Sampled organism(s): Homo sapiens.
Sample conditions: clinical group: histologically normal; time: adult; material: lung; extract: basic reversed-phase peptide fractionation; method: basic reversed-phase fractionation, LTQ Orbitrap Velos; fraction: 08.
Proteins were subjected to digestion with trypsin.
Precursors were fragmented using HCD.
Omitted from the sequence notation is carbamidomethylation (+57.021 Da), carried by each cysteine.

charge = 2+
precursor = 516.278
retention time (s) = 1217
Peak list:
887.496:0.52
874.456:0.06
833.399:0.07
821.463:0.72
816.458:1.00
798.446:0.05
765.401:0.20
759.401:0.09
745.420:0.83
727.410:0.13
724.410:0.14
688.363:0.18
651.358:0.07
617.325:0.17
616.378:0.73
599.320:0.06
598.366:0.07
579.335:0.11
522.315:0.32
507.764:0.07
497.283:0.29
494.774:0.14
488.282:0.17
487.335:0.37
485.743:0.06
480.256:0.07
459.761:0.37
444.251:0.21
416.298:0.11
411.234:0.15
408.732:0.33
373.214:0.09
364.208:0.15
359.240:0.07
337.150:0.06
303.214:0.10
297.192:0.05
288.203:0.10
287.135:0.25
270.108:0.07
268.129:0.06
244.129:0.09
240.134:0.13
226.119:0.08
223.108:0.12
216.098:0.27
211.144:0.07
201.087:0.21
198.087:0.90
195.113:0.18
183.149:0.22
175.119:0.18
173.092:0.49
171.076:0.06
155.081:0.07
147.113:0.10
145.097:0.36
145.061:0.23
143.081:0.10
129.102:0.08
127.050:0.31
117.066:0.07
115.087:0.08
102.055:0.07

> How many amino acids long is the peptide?
A total of 9 residues.

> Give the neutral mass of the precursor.
By the relation M = (m/z − 1.00728) × 2, M is 1030.541 Da.

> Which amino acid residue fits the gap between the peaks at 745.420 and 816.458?
Measured gap 71.038 versus residue mass 71.037: a match to alanine (A).

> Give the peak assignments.
147.113 = y1; 303.214 = y2; 416.298 = y3; 487.335 = y4; 616.378 = y5; 745.420 = y6; 373.214 = y6++; 816.458 = y7; 408.732 = y7++; 887.496 = y8; 444.251 = y8++; 145.061 = b1; 216.098 = b2; 287.135 = b3; 129.102 = y1-H2O; 598.366 = y5-H2O; 727.410 = y6-H2O; 364.208 = y6-H2O++; 798.446 = y7-H2O; 198.087 = b2-H2O; 117.066 = a1; 507.764 = prec-NH3++; 115.087 = int(AA-CO); 143.081 = int(AA); 173.092 = int(AE-CO); 201.087 = int(AE); 102.055 = immonium E

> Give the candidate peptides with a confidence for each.
1. [Carbamyl]-TAAEEALRK (almost certain)